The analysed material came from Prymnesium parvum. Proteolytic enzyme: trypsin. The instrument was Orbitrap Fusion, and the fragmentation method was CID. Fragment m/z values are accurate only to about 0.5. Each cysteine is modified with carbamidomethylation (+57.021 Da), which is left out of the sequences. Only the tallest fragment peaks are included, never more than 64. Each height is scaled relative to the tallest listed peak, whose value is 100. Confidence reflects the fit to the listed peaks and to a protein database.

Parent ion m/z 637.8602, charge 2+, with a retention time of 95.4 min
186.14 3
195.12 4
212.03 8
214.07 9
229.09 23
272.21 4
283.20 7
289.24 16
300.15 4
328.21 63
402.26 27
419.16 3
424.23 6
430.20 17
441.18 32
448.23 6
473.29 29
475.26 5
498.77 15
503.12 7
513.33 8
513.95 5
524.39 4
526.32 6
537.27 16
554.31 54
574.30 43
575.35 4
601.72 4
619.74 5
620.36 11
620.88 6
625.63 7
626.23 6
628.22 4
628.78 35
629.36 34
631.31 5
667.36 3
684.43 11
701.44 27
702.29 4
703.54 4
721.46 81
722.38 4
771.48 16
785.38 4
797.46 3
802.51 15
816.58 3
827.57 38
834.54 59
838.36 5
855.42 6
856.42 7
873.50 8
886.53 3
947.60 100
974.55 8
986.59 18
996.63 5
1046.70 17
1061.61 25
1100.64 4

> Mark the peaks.
y2+ +NR at 289.24, y3+ +L at 402.26, y4+ +A at 473.29, y5+ +T at 574.30, y6+ +F at 721.46, y7+ +L at 834.54, y8+ +L at 947.60, y9+ +V at 1046.70, b2+ +NN at 229.09, b3+ +V at 328.21, b4+ +L at 441.18, b5+ +L at 554.31, b6+ +F at 701.44, b7+ +T at 802.51, b8+ +A at 873.50, b9+ +L at 986.59, b10+ +N at 1100.64, y2-NH3+ at 272.21, y7-H2O+ at 816.58, b2-NH3+ at 212.03, b4-NH3+ at 424.23, b5-NH3+ at 537.27, b6-NH3+ at 684.43, b7-NH3+ at 785.38, b8-H2O+ at 855.42, b8-NH3+ at 856.42, a3+ at 300.15, a5+ at 526.32, prec-H2O++ at 628.78, y5+ isotope at 575.35, b6+ isotope at 702.29, y6+ isotope at 722.38

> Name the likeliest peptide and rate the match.
NNVLLFTALNR
Match confidence: 0.99
Could also be: none

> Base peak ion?
It is y8+ at m/z 947.60: the last 8 residues (LLFTALNR), charge 1+.